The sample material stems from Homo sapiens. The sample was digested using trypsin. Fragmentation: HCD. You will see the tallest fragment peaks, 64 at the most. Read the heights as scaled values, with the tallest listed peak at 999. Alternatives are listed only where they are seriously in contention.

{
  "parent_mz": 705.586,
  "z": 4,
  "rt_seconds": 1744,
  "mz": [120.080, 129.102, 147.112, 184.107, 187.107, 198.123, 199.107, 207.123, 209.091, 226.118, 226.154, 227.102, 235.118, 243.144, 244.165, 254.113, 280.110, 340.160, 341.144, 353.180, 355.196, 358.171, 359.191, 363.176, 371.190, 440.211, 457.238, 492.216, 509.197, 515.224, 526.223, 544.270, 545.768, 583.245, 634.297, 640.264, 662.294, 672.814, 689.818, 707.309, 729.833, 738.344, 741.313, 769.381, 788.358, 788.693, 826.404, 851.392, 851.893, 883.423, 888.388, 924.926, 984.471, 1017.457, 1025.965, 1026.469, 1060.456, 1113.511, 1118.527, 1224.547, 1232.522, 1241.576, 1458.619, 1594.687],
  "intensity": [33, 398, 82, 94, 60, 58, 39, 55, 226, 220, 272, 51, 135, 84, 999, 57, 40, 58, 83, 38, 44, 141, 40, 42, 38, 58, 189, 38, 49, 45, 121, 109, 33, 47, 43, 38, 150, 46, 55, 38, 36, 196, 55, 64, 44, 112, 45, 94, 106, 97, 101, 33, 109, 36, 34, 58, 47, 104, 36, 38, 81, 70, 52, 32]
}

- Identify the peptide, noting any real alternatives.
  * NKDVPKEC[Carbamidomethyl]FPEPHQETGGPQGQDPK (prob. 99%)

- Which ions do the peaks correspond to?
  imm(F): 120.080
y1-H2O: 129.102
y1: 147.112
internal-PE-CO: 199.107
internal-PH-CO: 207.123
internal-PE-H2O: 209.091
b2-NH3: 226.118
y2-H2O: 226.154
internal-PE: 227.102
internal-PH: 235.118
b2: 243.144
y2: 244.165
b3-H2O: 340.160
b3-NH3: 341.144
internal-PKE: 355.196
b3: 358.171
y3: 359.191
internal-PHQ: 363.176
b4-NH3: 440.211
b4: 457.238
internal-EPHQ: 492.216
internal-PKEC[Carbamidomethyl]: 515.224
internal-PQGQD: 526.223
y5: 544.270
internal-PKEC[Carbamidomethyl]F: 662.294
b11²⁺: 672.814
y13²⁺: 689.818
y14-NH3²⁺: 729.833
y14²⁺: 738.344
y7: 769.381
y21³⁺: 788.358
y21³⁺ iso1: 788.693
y8: 826.404
y16²⁺: 851.392
y16²⁺ iso1: 851.893
y9: 883.423
y17²⁺: 924.926
y10: 984.471
b18-NH3²⁺: 1017.457
b18²⁺: 1025.965
b18²⁺ iso1: 1026.469
y19-H2O²⁺: 1060.456
y11: 1113.511
b9: 1118.527
y12-NH3: 1224.547
y12: 1241.576

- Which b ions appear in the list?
  b2, b3, b4, b9, b11 and b18.

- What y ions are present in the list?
  y1, y2, y3, y5, y7, y8, y9, y10, y11, y12, y13, y14, y16, y17 and y21.